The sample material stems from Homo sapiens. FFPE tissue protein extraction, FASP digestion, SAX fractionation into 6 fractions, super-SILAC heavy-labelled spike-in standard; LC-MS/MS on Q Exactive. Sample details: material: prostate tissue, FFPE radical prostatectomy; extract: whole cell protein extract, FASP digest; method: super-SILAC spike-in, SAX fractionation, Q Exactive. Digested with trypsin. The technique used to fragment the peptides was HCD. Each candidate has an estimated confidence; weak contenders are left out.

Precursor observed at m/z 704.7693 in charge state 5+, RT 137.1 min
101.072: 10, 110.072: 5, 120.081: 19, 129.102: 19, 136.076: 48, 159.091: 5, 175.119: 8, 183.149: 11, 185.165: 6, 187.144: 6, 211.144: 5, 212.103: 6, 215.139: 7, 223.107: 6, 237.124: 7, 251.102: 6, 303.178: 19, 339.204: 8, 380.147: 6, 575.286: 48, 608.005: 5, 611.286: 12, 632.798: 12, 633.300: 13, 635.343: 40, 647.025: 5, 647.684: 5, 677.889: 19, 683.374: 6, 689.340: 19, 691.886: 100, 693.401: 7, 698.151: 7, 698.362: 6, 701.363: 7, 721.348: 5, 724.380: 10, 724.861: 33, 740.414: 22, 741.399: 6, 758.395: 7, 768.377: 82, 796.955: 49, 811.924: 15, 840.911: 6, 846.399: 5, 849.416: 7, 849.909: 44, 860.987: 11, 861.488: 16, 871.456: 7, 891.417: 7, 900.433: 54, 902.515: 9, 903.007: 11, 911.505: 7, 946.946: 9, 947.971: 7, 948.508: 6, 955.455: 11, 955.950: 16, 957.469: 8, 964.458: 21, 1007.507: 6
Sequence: KLLEGEESRINLPIQTYSALN[Deamidated]FRETSPEQR
Estimated probability: 90%
Modifications: deamidation on N21 | Theoretical neutral mass: 3518.8005 Da | Bonds covered: 14 of 29 | From protein: Desmin (DES, P17661) | Order not shown by the fragments: K1-N11, F22-R23, E24-E28
Identified fragments:
m/z 101.072: imm. Q
m/z 120.081: imm. F
m/z 136.076: imm. Y
m/z 175.119: y1
m/z 183.149: internal LP-CO
m/z 211.144: internal LP
m/z 223.107: internal YS-CO
m/z 251.102: internal YS
m/z 303.178: y2
m/z 339.204: internal PIQ
m/z 575.286: y9++
m/z 608.005: b16+++
m/z 632.798: y10++
m/z 633.300: y10++ isotope
m/z 635.343: b11++
m/z 683.374: b12-NH3++
m/z 689.340: y11++
m/z 691.886: b12++
m/z 701.363: precursor-NH3^5
m/z 724.861: y12++
m/z 740.414: b13++
m/z 768.377: y13++
m/z 796.955: b14++
m/z 840.911: y14-H2O++
m/z 846.399: y7
m/z 849.909: y14++
m/z 860.987: b15++
m/z 861.488: b15++ isotope
m/z 900.433: y15++
m/z 911.505: b16++
m/z 955.455: y16-H2O++
m/z 955.950: y16-NH3++
m/z 964.458: y16++